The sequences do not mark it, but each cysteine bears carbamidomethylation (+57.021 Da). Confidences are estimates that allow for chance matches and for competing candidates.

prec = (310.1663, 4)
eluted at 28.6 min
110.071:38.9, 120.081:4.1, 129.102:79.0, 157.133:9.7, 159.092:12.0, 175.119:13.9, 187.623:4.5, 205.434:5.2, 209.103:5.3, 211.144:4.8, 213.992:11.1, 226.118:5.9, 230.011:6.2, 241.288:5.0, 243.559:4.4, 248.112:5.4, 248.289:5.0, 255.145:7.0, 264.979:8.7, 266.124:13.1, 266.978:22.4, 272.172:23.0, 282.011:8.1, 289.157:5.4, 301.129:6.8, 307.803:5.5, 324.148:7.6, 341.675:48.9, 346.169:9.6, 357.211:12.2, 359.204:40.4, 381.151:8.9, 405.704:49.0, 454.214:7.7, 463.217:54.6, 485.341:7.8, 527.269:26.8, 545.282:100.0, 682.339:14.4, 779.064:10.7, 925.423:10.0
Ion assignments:
y1	175.119
y2	272.172
y3	359.204
y4	545.282
y5	682.339
y5^2	341.675
y7^2	405.704
y8	925.423
y8^2	463.217
y9^2	527.269
y2-NH3	255.145
y8-H2O^2	454.214
a2	157.133
internal AH	209.103
internal GAH	266.124
internal HW	324.148
internal LKN[+0.9840]	357.211
internal N[+0.9840]GAH	381.151
imm(H)	110.071
imm(W)	159.092
Top hit: ALKN[+0.9840]GAHWSPR
ID confidence: very strong
Theoretical neutral mass: 1236.6364 Da; Precursor error: -0.2 ppm; Protein's organism: Homo sapiens; Precursor neutral mass: 1236.636 Da; Residues whose order the peaks leave open: A1-L2, G5-A6

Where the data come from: The sample under study is from Homo sapiens. The protease here was trypsin. For these spectra the fragmentation method was HCD.